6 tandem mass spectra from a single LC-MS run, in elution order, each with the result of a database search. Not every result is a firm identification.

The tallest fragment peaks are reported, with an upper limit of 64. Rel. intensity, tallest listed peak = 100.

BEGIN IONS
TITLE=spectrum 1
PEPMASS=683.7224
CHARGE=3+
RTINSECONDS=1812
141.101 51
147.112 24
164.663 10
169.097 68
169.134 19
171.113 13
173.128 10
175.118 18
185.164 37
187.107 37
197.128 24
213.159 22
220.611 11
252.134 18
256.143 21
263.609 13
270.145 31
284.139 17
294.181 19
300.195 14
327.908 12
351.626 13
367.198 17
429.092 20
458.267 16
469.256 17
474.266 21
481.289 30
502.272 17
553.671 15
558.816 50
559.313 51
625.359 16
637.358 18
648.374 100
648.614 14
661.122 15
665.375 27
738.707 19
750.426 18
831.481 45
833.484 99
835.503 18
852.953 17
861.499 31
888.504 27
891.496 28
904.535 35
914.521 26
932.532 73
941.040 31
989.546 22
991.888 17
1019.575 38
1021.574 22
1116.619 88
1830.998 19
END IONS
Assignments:
y(1) +K 147.112
y(3) +GY 367.198
y(6) +PAL 648.374
y(8) +GK 833.484
y(9) +W 1019.575
y(10) +P 1116.619
y(10)++ 558.816
b(2) +AP 169.097
b(5) +VGR 481.289
b(9) 831.481
b(10) +T 932.532
b(10)-H2O 914.521
a(2) 141.101
a(10) 904.535
int. PV-CO 169.134
int. LG 171.113
int. PV 197.128
int. PGP 252.134
int. PW-CO 256.143
int. PW 284.139
int. PWGK 469.256
y(10)++ isotope 559.313
Interpretation: APVGRPGPVTPWGKPALGYK as its M+1 isotope
Probability correct: 90%
Elemental formula: C97H150N26O23 | Source protein: Large ribosomal subunit protein uL2 (rplB, E6MHM3) | Observed mass: 2048.145 Da (M+1 peak)

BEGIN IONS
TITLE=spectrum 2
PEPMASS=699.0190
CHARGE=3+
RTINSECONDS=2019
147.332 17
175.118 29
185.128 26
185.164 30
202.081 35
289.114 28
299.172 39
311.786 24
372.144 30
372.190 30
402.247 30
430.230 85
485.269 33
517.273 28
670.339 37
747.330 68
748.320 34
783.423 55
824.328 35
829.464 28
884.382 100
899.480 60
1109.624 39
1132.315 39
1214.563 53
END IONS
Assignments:
y(1) +R 175.118
y(4) +GAV 402.247
y(5) +N(+0.98) 517.273
y(7) +DD 747.330
y(8) +H 884.382
b(4) 372.190
b(5) +I 485.269
b(7) +NA 670.339
b(8) +I 783.423
int. AI 185.128
int. INA 299.172
Interpretation: AGDKINAIVTDLHDDN(+0.98)GAVR
Probability correct: 90%
Elemental formula: C87H143N27O33 | Source protein: 4-hydroxy-3-methylbut-2-enyl diphosphate reductase (ispH, E6MGB2) | Observed mass: 2094.035 Da

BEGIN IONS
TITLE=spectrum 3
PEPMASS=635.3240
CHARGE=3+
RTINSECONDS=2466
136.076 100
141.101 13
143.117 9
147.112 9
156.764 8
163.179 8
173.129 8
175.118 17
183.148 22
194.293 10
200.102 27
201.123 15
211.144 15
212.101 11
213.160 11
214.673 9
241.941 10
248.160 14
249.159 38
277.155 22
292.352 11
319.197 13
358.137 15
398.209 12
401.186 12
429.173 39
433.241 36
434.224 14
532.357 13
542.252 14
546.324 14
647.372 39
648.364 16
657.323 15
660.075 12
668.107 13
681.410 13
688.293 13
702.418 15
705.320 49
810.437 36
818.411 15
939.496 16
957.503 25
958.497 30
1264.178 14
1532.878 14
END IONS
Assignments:
y(1) +K 147.112
y(2) +T 248.160
y(3) +A 319.197
y(4) +N 433.241
y(5) +I 546.324
y(6) +T 647.372
y(7) +Y 810.437
y(8) +F 957.503
b(2) +YI 277.155
b(6) 705.320
b(7) +I 818.411
y(8)-H2O 939.496
b(6)-NH3 688.293
a(2) 249.159
int. AQ 200.102
int. QND 358.137
int. AQND 429.173
Y immonium 136.076
Interpretation: YIAQNDIQFYTINATK as its M+1 isotope
Probability correct: 98%
Elemental formula: C87H131N21O27 | Source protein: Pyruvate:ferredoxin oxidoreductase (nifJ, E6MEU9) | Observed mass: 1902.950 Da (M+1 peak)

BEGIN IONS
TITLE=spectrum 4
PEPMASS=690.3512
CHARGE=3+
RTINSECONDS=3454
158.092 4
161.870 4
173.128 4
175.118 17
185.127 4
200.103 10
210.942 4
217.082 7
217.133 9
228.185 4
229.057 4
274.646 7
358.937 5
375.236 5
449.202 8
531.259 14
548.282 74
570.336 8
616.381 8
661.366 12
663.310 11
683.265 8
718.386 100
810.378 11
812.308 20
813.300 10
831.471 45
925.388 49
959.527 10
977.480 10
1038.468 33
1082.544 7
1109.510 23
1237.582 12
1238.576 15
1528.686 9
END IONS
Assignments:
y(1) +R 175.118
y(4) +PFE 548.282
y(4)++ 274.646
y(5) +L 661.366
y(6) +G 718.386
y(7) +L 831.471
y(8) +Q 959.527
b(2) +TD 217.082
b(6) 683.265
b(7) +E 812.308
b(8) +L 925.388
b(9) +L 1038.468
b(10) +A 1109.510
y(1)-NH3 158.092
y(4)-NH3 531.259
int. LA 185.127
int. AQ 200.103
Interpretation: TDEEAHELLAQLGLPFER as its M+1 isotope
Probability correct: 99%
Elemental formula: C91H142N24O31 | Source protein: Large ribosomal subunit protein uL5 (rplE, E6MHL4) | Observed mass: 2068.032 Da (M+1 peak)

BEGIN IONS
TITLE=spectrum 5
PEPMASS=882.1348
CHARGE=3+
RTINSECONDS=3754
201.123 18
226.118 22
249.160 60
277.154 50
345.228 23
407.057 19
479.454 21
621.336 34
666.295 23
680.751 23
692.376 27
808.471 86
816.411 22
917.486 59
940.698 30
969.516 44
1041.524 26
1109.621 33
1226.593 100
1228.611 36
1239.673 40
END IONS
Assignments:
y(8) 969.516
y(10) +PC(+57.02) 1226.593
b(2) +YL 277.154
a(2) 249.160
Interpretation: YLIVTDDEKILIPC(+57.02)FGFIQTEK as its M+2 isotope
Probability correct: 60%
Observed mass: 2643.383 Da (M+2 peak)

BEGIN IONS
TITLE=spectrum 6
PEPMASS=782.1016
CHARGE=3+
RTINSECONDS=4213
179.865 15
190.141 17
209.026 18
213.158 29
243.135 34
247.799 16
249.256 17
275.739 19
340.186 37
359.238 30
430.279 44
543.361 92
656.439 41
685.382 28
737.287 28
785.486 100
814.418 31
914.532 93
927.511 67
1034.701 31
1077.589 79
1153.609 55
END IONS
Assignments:
y(3) +IAR 359.238
y(4) +A 430.279
y(5) +I 543.361
y(6) +L 656.439
y(7) +E 785.486
y(8) +E 914.532
y(9) +Y 1077.589
b(2) +IE 243.135
b(7) 814.418
b(8) +L 927.511
b(10) +PE 1153.609
int. LPE 340.186
Interpretation: IESIKENLPEIYEELIAIAR as its M+1 isotope
Probability correct: 99%
Elemental formula: C106H175N25O34 | Source protein: Pyruvate, phosphate dikinase (ppdK, E6MEY3) | Observed mass: 2343.283 Da (M+1 peak)

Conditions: Organisms in this study: Anaerostipes caccae and Pseudoramibacter alactolyticus. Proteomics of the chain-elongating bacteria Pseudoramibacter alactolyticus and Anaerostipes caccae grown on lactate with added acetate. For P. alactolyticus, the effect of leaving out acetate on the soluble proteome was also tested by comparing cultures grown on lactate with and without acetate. Mid-exponential cell pellets lysed by bead beating in deoxycholate/B-PER, TCA precipitation, reduction/alkylation, trypsin digestion, C18 tip cleanup; label-free nanoLC-MS/MS on Q Exactive, C18, positive mode, Top10 DDA. The sample: material: cells; time: mid-exponential phase. Digest: trypsin. Instrument: Q Exactive (fragmentation by HCD).